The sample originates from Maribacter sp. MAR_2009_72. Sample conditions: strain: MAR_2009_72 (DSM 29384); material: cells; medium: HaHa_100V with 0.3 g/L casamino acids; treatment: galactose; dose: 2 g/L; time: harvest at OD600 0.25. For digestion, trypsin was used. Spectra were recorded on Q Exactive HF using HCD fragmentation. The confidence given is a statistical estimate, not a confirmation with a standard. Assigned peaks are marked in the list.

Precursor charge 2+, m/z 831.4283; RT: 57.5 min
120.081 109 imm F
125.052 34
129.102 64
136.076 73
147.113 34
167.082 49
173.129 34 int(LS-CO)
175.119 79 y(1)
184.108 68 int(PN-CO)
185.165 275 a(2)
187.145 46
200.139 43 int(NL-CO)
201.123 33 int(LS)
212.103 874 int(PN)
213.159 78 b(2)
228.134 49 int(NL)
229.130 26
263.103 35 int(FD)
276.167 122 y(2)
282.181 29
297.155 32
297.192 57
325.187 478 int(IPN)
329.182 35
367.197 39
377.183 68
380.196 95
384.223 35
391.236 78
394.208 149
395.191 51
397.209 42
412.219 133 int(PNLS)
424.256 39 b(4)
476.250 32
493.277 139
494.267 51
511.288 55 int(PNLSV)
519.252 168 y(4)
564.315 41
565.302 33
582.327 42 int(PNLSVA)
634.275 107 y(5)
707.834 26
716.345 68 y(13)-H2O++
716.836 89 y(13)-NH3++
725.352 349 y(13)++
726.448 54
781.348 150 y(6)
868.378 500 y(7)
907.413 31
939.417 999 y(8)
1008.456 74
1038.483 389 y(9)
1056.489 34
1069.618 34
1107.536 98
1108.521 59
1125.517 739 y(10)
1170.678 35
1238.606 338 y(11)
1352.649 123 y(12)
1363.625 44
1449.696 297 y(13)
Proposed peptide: VIPNLSVASFDNETR (confidence 0.99)
Calculated monoisotopic mass: 1660.8420 Da; Error: -0.0 ppm; Explained intensity: 79%; Residues the ladder does not order: V1-I2, N12-E13